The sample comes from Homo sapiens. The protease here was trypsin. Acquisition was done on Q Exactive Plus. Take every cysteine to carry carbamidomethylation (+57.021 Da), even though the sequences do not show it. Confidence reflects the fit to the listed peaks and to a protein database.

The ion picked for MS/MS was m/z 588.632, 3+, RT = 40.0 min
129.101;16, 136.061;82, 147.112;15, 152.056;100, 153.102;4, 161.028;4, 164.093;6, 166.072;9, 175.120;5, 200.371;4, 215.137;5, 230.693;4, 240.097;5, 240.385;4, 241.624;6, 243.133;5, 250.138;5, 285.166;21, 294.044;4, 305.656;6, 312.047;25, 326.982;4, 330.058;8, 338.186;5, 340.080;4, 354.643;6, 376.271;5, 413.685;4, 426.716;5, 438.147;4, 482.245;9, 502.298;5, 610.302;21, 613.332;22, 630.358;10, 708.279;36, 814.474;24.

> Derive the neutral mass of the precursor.
First m/z − 1.00728, then × 3: 1762.874 Da.

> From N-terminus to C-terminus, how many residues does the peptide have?
A total of 14 residues.

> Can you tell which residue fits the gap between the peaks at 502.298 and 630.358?
Subtraction gives 128.060, which matches the residue mass of glutamine (Q) (128.059).

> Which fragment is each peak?
* 147.112 = y1
* 502.298 = y4
* 630.358 = y5
* 814.474 = y7
* 285.166 = b2
* 708.279 = b5
* 354.643 = b5²⁺
* 129.101 = y1-H2O
* 613.332 = y5-NH3
* 482.245 = b4-H3PO4
* 241.624 = b4-H3PO4²⁺
* 610.302 = b5-H3PO4
* 305.656 = b5-H3PO4²⁺
* 426.716 = b7-H3PO4²⁺

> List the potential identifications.
RQS(+79.97)QQLEALQQQVK (confidence 99%)

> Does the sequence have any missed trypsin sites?
1 left uncut: after R1.

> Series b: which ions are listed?
b2 and b5.

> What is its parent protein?
Ankycorbin (RAI14, Q9P0K7), residues 913 to 926.

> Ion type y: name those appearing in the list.
y1, y4, y5 and y7.